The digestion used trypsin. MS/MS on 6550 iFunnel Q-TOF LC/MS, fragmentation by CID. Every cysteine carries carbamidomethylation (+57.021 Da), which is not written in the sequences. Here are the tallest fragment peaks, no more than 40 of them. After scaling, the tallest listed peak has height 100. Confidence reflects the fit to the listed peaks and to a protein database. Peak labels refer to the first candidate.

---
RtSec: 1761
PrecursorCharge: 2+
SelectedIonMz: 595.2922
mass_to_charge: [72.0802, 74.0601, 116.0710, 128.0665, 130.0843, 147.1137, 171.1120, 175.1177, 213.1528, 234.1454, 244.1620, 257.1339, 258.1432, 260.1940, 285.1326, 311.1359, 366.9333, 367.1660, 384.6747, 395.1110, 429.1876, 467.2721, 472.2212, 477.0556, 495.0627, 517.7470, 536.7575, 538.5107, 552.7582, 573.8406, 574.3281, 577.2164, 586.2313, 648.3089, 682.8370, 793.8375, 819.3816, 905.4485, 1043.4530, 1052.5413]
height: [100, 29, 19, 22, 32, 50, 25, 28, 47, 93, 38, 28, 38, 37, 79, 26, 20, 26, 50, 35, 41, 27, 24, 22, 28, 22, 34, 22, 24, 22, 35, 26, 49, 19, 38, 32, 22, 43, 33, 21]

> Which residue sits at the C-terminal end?
K, that is, lysine.

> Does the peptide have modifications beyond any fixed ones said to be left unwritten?
No, none to report.

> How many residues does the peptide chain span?
Number of residues: 11.

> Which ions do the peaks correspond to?
147.1137 (y1) | 234.1454 (y2) | 648.3089 (y6) | 905.4485 (y9) | 1052.5413 (y10) | 285.1326 (b2) | 429.1876 (b4) | 130.0843 (y1-NH3) | 258.1432 (y5-H2O++) | 384.6747 (b7-H2O++) | 171.1120 (internal GL) | 72.0802 (V immonium)

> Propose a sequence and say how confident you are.
1. HFSGLDEAVSK 0.90

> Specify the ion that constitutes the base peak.
The peak at m/z 72.0802 is V immonium: the immonium ion of valine.

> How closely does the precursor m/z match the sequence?
Calculation gives m/z 595.2960, hence an error of -6.4 ppm.

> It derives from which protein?
CCT-theta (L484_025149, W9RAQ1, Morus notabilis), residues 16 to 26.

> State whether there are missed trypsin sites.
There are none.